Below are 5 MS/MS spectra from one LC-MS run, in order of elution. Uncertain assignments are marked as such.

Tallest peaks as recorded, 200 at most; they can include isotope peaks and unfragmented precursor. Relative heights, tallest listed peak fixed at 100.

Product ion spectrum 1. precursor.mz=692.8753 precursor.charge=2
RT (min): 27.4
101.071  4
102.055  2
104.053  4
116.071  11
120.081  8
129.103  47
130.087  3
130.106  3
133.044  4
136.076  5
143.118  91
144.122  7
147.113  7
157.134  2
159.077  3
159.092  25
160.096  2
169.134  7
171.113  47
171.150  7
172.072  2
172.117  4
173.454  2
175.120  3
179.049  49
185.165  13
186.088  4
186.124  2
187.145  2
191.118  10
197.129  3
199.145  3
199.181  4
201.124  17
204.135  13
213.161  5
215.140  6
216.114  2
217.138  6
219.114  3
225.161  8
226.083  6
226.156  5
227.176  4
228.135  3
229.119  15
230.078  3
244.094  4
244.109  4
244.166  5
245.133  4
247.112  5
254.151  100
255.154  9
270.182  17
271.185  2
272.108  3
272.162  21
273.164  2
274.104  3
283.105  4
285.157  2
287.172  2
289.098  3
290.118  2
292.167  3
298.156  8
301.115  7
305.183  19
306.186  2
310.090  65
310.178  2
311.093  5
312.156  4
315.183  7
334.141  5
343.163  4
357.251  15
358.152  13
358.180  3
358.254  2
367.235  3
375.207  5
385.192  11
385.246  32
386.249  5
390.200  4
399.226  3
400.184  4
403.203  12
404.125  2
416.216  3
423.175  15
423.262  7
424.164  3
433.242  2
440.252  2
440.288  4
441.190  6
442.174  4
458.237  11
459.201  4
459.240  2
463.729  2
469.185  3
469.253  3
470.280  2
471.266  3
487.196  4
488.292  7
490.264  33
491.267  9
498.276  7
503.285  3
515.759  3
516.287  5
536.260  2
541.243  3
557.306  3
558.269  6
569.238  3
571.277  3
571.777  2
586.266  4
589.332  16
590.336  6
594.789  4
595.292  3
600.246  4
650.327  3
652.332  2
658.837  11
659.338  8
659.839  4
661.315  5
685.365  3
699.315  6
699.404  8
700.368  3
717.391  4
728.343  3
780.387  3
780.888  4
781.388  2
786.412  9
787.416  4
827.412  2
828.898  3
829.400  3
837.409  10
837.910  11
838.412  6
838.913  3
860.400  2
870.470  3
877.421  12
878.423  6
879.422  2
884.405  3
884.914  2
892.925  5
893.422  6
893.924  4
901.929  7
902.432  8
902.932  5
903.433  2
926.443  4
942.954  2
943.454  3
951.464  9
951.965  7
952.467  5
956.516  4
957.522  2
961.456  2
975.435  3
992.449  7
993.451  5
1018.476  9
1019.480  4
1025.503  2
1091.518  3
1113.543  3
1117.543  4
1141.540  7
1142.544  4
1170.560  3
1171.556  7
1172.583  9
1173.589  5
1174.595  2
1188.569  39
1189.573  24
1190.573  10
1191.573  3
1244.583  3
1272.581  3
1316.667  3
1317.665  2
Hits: unassigned
Observed mass: 1383.736 Da
Part of the spectrum fits: AVVENGWKPVDC[Carbamidomethyl]QVGQTGK, charge 3, m/z 691.35; its peaks: y1 147.113, b2 171.113, y2 204.135, b3 270.182, y3 305.183, b4 399.226, y4 433.242, y5 490.264, y6 589.332, y7 717.391, y8 877.421, y9 992.449, y10 1091.518, y11 1188.569, y12 1316.667

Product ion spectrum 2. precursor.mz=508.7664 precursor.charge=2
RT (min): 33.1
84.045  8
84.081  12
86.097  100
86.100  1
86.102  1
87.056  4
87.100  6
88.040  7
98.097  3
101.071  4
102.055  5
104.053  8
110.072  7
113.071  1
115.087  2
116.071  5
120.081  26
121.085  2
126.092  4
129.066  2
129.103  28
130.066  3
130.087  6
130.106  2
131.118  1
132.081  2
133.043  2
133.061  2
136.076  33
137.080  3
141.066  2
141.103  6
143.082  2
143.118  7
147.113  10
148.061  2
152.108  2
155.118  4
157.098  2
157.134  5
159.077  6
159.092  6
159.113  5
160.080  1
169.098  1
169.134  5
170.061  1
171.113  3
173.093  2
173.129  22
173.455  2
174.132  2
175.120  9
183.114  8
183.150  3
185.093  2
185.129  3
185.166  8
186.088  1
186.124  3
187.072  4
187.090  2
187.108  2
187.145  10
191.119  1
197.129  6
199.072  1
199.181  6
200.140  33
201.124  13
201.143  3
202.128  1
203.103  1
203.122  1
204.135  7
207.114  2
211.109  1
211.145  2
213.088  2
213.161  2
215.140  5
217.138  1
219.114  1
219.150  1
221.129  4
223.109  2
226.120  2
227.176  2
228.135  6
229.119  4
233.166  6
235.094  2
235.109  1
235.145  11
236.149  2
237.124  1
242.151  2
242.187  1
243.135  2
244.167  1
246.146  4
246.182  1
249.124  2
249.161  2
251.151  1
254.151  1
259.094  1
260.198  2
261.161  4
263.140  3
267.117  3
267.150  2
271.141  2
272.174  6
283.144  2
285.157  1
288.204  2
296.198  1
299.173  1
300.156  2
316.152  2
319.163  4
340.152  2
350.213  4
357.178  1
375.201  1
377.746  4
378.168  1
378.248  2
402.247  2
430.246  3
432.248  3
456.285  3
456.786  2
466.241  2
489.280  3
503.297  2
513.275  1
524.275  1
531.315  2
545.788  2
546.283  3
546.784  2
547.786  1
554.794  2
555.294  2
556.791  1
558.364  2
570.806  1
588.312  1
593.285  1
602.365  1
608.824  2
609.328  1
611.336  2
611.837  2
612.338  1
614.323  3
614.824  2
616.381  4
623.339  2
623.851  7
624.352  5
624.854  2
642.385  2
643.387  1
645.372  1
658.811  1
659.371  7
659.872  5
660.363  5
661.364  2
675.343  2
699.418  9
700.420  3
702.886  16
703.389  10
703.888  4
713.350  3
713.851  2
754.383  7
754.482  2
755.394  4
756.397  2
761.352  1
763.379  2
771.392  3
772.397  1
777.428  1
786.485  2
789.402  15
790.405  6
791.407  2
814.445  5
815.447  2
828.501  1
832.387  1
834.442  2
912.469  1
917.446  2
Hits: unidentified
Observed mass: 1015.518 Da

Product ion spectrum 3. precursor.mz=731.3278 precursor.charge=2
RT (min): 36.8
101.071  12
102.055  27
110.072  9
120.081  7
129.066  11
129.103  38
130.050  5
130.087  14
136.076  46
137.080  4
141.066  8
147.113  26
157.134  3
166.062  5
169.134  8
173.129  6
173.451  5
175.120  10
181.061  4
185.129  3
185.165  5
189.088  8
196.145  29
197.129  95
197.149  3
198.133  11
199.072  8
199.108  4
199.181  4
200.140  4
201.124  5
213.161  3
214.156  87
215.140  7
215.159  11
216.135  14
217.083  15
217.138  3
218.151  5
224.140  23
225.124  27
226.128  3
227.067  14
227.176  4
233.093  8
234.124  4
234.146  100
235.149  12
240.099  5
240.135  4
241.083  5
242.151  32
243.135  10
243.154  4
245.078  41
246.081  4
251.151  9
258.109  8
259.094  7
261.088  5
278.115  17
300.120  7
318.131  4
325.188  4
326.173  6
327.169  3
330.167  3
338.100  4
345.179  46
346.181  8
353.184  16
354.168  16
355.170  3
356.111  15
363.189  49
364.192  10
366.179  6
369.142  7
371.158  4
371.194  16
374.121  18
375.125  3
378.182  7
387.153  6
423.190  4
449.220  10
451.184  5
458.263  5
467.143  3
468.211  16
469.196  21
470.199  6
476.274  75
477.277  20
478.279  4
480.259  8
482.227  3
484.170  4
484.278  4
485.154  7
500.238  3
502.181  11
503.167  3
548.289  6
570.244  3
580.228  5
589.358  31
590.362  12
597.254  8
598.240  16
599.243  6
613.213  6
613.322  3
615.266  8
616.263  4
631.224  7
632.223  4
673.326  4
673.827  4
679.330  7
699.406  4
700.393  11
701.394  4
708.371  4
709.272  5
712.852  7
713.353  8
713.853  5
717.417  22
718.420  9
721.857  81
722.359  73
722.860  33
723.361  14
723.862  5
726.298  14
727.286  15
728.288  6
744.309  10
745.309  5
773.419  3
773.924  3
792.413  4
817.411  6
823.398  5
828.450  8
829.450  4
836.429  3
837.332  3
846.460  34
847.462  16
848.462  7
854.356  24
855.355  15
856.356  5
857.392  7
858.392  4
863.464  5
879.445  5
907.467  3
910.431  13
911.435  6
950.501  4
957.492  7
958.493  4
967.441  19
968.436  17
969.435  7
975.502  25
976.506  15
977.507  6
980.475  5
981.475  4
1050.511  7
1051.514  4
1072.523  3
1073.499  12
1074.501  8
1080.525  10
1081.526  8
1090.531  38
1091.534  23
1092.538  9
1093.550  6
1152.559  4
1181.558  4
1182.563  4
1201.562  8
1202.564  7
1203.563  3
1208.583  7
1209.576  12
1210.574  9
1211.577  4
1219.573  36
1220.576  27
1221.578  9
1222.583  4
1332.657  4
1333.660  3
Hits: {"SETAYSDIDGTFR": 0.75, "other": 0.25}
Observed mass: 1460.641 Da
Annotated peaks:
136.076	immonium Y
102.055	immonium E
217.083	b2
910.431	y8
1073.499	y9
175.120	y1
199.072	b2-H2O
1074.501	y9 isotope
480.259	y4
189.088	a2
120.081	immonium F
300.120	b3-H2O
911.435	y8 isotope
823.398	y7
371.158	b4-H2O
318.131	b3
137.080	immonium Y isotope
708.371	y6
Probably mixed in: YNMGNSLMVAC[Carbamidomethyl]AK, charge 2, m/z 729.83; its peaks: y1 147.113, y2 218.151, b2 278.115, y3 378.182, y4 449.220, y5 548.289, y6 679.330, y7 792.413, y8 879.445, y10 1050.511, y11 1181.558

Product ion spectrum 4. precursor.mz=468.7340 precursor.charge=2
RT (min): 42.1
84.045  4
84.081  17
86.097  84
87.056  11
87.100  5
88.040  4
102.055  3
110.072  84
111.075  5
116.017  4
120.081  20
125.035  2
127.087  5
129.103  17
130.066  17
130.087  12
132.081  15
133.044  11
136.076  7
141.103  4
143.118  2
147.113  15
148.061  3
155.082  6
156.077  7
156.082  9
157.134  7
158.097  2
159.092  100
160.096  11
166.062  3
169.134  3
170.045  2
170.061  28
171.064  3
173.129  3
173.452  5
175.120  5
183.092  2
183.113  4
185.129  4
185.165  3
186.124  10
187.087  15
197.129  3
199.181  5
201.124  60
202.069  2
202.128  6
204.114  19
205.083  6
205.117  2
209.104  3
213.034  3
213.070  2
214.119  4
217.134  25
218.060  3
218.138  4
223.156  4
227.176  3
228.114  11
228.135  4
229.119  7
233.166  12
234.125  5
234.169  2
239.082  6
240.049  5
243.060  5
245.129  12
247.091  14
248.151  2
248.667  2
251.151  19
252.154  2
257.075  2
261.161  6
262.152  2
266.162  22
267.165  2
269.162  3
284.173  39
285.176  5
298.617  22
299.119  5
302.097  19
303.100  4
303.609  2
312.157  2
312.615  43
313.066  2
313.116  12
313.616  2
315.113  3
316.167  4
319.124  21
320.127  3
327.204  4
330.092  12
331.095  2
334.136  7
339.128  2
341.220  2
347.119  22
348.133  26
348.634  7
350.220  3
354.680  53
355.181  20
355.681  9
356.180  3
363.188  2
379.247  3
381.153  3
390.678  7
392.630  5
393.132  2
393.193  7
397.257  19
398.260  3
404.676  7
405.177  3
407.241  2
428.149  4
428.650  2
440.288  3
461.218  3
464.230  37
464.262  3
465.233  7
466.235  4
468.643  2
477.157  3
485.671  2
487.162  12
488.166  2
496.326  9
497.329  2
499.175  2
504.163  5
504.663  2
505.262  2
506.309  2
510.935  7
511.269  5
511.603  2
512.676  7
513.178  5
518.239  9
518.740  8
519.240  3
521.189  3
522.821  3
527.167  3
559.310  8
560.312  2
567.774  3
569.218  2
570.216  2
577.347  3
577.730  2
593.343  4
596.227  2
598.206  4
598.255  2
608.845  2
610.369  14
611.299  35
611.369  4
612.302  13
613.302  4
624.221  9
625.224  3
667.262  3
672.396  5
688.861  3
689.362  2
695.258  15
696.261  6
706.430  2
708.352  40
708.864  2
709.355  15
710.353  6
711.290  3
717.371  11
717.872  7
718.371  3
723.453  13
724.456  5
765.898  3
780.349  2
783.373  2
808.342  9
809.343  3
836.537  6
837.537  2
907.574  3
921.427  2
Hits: {"DLPFAMSR": 0.80, "other": 0.20}
Observed mass: 935.453 Da
Annotated peaks:
86.097	immonium L/I
201.124	a2
354.680	y6++
708.352	y6
464.230	y4
611.299	y5
355.181	y6++ isotope
120.081	immonium F
709.355	y6 isotope
612.302	y5 isotope
355.681	y6++ 2nd isotope
465.233	y4 isotope
393.193	y3
202.128	a2 isotope
710.353	y6 2nd isotope
175.120	y1
87.100	immonium L/I isotope
613.302	y5 2nd isotope
88.040	a1
316.167	internal PFA
466.235	y4 2nd isotope
356.180	y6++ 3rd isotope
262.152	y2

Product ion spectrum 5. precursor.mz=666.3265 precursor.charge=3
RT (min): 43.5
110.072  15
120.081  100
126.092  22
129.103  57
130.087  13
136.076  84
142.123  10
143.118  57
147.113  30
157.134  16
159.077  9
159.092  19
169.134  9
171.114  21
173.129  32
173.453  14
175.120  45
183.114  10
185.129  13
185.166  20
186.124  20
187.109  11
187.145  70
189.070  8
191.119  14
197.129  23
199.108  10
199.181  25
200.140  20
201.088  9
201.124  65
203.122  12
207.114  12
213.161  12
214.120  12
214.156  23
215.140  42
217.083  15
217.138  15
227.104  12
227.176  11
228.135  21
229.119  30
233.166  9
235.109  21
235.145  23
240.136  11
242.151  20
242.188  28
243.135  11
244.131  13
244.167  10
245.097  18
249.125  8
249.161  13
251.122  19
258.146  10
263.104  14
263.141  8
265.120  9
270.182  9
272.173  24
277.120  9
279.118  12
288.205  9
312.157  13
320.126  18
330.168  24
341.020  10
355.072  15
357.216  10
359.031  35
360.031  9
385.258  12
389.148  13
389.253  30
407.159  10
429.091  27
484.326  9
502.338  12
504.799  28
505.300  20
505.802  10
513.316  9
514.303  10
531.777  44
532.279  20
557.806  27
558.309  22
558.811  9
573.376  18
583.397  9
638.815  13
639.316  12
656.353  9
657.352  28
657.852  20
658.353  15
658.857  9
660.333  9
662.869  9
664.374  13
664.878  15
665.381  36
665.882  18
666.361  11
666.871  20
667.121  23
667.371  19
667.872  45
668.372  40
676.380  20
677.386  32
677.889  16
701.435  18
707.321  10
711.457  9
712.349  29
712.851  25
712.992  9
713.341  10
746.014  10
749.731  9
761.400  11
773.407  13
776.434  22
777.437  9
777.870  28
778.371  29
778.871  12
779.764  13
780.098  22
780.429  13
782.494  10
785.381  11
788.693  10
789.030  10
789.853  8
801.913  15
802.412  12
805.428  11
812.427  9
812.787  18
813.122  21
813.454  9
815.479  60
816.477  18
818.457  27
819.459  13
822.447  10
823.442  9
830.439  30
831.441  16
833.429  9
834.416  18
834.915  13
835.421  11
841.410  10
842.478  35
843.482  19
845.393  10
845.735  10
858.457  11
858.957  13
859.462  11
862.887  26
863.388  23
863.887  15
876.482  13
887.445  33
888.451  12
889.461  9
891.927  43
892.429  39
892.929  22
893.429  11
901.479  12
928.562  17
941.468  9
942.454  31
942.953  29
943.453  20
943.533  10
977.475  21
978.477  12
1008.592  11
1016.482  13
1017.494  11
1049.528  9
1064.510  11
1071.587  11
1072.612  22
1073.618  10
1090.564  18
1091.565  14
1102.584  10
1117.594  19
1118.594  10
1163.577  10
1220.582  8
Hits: {"ITDLMFNGTDEDLRQTK": 0.90}
Mods: none
Chemical formula: C84H137N23O31S
Calculated monoisotopic mass: 1995.9572 Da
Explained intensity: 21%
Observed mass: 1995.958 Da
Annotated peaks:
120.081	immonium F
187.145	a2
129.103	y1-H2O
891.927	y15++
215.140	b2
892.429	y15++ isotope
942.454	y16++
147.113	y1
942.953	y16++ isotope
778.371	y13++ isotope
712.349	y12++
777.870	y13++
712.851	y12++ isotope
330.168	b3
197.129	b2-H2O
892.929	y15++ 2nd isotope
943.453	y16++ 2nd isotope
834.416	y14++
130.087	y1-NH3
834.915	y14++ isotope
312.157	b3-H2O
638.815	y11++
778.871	y13++ 2nd isotope
639.316	y11++ isotope
835.421	y14++ 2nd isotope
893.429	y15++ 3rd isotope
660.333	precursor-H2O+++

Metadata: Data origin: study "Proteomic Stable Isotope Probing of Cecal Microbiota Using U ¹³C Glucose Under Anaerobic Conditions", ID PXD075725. Proteomic stable isotope probing was used to identify active members of mouse cecal microbiota that assimilate carbon from glucose. Cecal microbiota were incubated anaerobically in deoxygenated M9 medium with 100% U-13C glucose, and proteins were analysed by metaproteomics to measure 13C incorporation. Proteins extracted from anaerobic cultures, FASP trypsin digestion (30 kDa filters), desalted; 1 µg peptides on XSelect CSH C18 nanoLC, 90 min gradient, Orbitrap Fusion DDA, HCD MS2 at 30,000 resolution, 5 m/z isolation window. Protein cleavage by trypsin. MS/MS on Orbitrap Fusion Lumos, fragmentation by HCD.